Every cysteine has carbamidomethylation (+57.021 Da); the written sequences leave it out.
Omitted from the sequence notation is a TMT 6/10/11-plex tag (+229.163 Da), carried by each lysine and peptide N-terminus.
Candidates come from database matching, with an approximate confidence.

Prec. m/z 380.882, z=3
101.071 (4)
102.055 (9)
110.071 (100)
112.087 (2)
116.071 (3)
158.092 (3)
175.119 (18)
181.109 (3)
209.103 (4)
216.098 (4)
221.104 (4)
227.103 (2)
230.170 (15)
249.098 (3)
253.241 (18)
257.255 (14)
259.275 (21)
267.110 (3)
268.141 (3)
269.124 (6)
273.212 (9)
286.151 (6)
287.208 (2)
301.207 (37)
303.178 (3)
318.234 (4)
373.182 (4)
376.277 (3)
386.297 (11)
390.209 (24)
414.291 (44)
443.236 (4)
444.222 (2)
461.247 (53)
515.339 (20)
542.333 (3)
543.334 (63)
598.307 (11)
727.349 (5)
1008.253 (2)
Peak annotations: 175.119 [y1]; 303.178 [y2]; 390.209 [y3]; 461.247 [y4]; 598.307 [y5]; 727.349 [y6]; 301.207 [b1]; 414.291 [b2]; 543.334 [b3]; 158.092 [y1-17]; 286.151 [y2-17]; 373.182 [y3-17]; 443.236 [y4-18]; 444.222 [y4-17]; 273.212 [a1]; 386.297 [a2]; 515.339 [a3]; 181.109 [int(HA-28)]; 209.103 [int(HA)]; 216.098 [int(SQ)]; 249.098 [int(EH-18)]; 267.110 [int(EH)]; 101.071 [immonium Q]; 102.055 [immonium E]; 110.071 [immonium H]; 112.087 [immonium R-17]; 230.170 [intact tag]
Assignment: AIEHASQR
Chance of being right: 0.99
Alternative assignments: -
Modified residues: only the fixed ones
Molecular formula: C45[13C]4H82N15[15N]O15
Share of listed intensity explained: 85%
Bond coverage: 7 of 7
Protein match: Very long-chain specific acyl-CoA dehydrogenase, mitochondrial (MGAL_10B037094, A0A8B6BWA9)
Organism: Mytilus galloprovincialis
Precursor neutral mass: 1139.624 Da

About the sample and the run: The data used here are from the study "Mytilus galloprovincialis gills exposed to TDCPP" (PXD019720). Species sampled: Mytilus galloprovincialis. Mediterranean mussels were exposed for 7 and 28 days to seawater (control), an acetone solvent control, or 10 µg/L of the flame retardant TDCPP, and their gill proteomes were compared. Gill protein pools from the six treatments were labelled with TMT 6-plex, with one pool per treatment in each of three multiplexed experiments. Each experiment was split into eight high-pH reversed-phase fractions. Experimental condition: run type: fraction series; material: gills; mixed conditions: control, solvent control (acetone) and TDCPP 10 µg/L at 7 and 28 days; extract: high pH reversed-phase peptide fraction; fraction: fraction 6. The protease used was trypsin. Mass spectrometer: LTQ Orbitrap Elite.